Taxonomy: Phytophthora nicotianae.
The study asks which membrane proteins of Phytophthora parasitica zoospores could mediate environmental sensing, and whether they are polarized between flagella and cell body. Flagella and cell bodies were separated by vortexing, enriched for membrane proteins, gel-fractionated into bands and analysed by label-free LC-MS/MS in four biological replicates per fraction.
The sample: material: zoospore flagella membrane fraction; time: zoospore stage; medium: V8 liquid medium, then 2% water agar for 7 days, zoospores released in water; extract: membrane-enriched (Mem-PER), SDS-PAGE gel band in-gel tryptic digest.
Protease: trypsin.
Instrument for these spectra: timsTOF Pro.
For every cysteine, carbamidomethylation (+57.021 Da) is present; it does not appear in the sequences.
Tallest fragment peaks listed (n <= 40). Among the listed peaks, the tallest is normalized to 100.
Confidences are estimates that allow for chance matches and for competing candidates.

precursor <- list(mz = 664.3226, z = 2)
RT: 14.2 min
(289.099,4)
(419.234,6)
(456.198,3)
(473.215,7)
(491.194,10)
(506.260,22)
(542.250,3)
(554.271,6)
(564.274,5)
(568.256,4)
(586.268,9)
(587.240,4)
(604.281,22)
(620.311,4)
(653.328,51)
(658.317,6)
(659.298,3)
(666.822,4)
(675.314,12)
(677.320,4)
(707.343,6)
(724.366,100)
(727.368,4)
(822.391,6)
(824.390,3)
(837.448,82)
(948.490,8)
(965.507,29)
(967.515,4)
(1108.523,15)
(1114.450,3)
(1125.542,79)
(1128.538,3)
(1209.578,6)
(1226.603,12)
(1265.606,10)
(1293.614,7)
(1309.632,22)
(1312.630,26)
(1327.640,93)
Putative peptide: TTCQLAFSGNTK
Certainty: 0.99
Lower-ranked matches: none
Mods: only the fixed ones; Chemical formula: C55H90N16O20S; Mass error: +5.2 ppm; Intensity explained: 82%; Source protein: Uncharacterized protein (AM587_10014799, W2N935); Protein's organism: Phytophthora nicotianae; Peptide ends: one end was not made by the enzyme; Residues whose order the peaks leave open: S8-K12
Labelled peaks: 724.366 is y7, 1327.640 is parent, 837.448 is y8, 1125.542 is y10, 653.328 is y6, 965.507 is y9, 604.281 is b5, 506.260 is y5, 1108.523 is y10-NH3, 1226.603 is y11, 675.314 is b6, 491.194 is b4, 586.268 is b5-H2O, 948.490 is y9-NH3, 822.391 is b7, 419.234 is y8++, 1209.578 is y11-NH3, 707.343 is y7-NH3, 554.271 is y10-H2O++, 289.099 is int(CQ), 587.240 is b5-NH3